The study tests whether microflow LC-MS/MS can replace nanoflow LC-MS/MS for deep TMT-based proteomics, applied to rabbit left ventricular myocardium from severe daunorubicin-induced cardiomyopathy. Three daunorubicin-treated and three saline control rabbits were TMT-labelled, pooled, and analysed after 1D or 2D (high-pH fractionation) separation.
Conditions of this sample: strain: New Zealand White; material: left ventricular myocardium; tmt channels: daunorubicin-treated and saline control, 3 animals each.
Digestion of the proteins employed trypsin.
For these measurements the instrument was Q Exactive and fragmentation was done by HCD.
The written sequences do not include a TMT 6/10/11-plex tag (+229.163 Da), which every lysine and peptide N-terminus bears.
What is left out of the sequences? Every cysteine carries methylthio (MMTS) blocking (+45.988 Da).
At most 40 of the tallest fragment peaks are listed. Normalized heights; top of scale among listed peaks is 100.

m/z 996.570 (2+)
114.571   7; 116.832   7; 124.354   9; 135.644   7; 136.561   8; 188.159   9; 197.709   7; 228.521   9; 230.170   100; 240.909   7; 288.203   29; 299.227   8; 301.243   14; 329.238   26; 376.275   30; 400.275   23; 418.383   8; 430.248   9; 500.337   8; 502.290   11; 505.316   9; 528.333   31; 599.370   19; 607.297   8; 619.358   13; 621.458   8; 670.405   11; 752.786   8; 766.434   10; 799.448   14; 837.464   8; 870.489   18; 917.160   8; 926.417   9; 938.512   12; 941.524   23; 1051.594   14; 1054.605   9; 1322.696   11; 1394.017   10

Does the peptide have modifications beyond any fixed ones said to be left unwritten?
None to report.

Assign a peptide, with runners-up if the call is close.
VAQAAEAALTAFNEK (90%)

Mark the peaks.
376.275,y1 +K
505.316,y2 +E
619.358,y3 +N
766.434,y4 +F
837.464,y5 +A
938.512,y6 +T
1051.594,y7 +L
329.238,b1 +V
400.275,b2 +A
528.333,b3 +Q
599.370,b4 +A
670.405,b5 +A
799.448,b6 +E
870.489,b7 +A
941.524,b8 +A
1054.605,b9 +L
301.243,a1
500.337,a3
230.170,tag ion

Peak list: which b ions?
b1, b2, b3, b4, b5, b6, b7, b8 and b9.

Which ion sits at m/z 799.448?
Ion b6 is the peak at m/z 799.448: the first 6 residues (VAQAAE), charge 1+.

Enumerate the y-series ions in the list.
y1, y2, y3, y4, y5, y6 and y7.

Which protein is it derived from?
Alpha-2-HS-glycoprotein (AHSG, P80191), residues 157 to 171.